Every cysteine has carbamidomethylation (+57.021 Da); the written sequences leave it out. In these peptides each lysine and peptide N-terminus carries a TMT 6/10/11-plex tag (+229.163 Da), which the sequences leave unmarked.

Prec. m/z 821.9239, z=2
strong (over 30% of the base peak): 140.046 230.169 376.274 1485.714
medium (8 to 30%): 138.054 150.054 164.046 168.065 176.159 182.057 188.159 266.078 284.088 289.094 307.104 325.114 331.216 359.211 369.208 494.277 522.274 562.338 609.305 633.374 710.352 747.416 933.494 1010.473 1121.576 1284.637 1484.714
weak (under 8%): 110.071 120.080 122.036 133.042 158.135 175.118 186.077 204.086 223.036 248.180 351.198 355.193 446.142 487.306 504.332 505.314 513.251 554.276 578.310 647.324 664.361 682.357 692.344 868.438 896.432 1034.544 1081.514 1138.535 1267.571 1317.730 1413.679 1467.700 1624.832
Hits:
- EYSTWNAGEK	almost certain
PTMs: only the fixed ones
Molecular formula: C68[13C]8H113N15[15N]2O23
Calculated mass: 1641.8404 Da
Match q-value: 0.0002
Taxon: Nematostella vectensis
Precursor neutral mass: 1641.833 Da
Peaks accounted for: 230.17 tag ion | 331.22 a1 | 359.21 b1 | 376.27 y1 | 487.31 y2-H2O | 494.28 a2 | 505.31 y2 | 522.27 b2 | 562.34 y3 | 609.31 b3 | 633.37 y4 | 682.36 a4 | 692.34 b4-H2O | 710.35 b4 | 747.42 y5 | 868.44 a5 | 896.43 b5 | 933.49 y6 | 1010.47 b6 | 1034.54 y7 | 1081.51 b7 | 1121.58 y8 | 1138.54 b8 | 1267.57 b9 | 1284.64 y9

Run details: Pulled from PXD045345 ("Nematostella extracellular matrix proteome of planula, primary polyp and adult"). Biological source: Nematostella vectensis. For digestion, trypsin was used. These spectra were measured on Q Exactive.